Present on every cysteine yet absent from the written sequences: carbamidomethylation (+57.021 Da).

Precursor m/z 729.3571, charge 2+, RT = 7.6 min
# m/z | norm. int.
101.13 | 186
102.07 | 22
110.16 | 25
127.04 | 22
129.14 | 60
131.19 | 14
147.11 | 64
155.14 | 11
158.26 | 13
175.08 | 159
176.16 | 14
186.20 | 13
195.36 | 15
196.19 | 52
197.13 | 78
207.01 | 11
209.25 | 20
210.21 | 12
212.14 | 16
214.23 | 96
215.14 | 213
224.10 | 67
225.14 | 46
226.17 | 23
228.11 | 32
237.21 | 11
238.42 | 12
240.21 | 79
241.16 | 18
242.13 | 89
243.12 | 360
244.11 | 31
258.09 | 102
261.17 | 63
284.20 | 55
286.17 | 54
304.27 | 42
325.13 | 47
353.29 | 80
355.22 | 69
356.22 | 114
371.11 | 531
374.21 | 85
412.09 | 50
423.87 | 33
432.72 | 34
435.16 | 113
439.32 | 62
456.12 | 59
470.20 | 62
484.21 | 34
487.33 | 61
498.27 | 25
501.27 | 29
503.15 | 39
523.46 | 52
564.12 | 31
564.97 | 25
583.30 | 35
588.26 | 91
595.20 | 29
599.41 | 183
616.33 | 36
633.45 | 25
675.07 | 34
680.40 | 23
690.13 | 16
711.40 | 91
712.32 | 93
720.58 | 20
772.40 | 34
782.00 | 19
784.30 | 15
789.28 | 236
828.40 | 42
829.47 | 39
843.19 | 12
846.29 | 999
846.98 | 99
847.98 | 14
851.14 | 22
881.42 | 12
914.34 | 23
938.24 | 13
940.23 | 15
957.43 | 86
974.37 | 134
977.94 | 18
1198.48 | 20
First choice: LEQLQGPQEMER, very high, 99%
Mods: none | Molecular formula: C60H100N18O22S | Theoretical neutral mass: 1456.6980 Da | Error: +1.1 ppm | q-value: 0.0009 | Measured neutral mass: 1456.700 Da | Order not shown by the fragments: L1-E2, P7-Q8, M10-E11
What each peak is:
m/z 175.08: y1
m/z 435.16: y3
m/z 564.12: y4
m/z 789.28: y6
m/z 846.29: y7
m/z 974.37: y8
m/z 243.12: b2
m/z 371.11: b3
m/z 484.21: b4
m/z 286.17: y2-18
m/z 828.40: y7-18
m/z 957.43: y8-17
m/z 599.41: y10-18^2+
m/z 595.20: b5-17
m/z 215.14: a2

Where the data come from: Cleavage enzyme: trypsin. The mass spectrometer was Orbitrap Fusion Lumos. Fragment tolerance: 0.5 m/z.